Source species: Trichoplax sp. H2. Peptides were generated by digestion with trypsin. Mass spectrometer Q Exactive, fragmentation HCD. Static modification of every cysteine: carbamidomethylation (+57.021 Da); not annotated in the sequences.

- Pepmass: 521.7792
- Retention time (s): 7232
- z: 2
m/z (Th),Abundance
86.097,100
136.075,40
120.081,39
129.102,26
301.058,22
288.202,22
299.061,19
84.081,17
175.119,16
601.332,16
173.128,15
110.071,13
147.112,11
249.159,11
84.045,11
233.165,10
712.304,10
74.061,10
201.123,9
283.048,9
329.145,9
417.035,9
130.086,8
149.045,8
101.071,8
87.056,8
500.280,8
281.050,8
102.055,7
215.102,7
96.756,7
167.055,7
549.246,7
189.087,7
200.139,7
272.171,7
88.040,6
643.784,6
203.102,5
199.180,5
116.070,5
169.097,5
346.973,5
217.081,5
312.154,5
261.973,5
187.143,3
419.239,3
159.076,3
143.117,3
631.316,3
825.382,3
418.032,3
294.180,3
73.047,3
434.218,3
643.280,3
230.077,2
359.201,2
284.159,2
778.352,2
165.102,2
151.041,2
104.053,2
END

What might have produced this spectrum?
VDNITPDLR [high, 99%]

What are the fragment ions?
imm(T) at 74.061, imm(L/I) at 86.097, imm(N) at 87.056, imm(D) at 88.040, y1 at 175.119, b2 at 215.102, y2 at 288.202, b3 at 329.145, y4 at 500.280, y5 at 601.332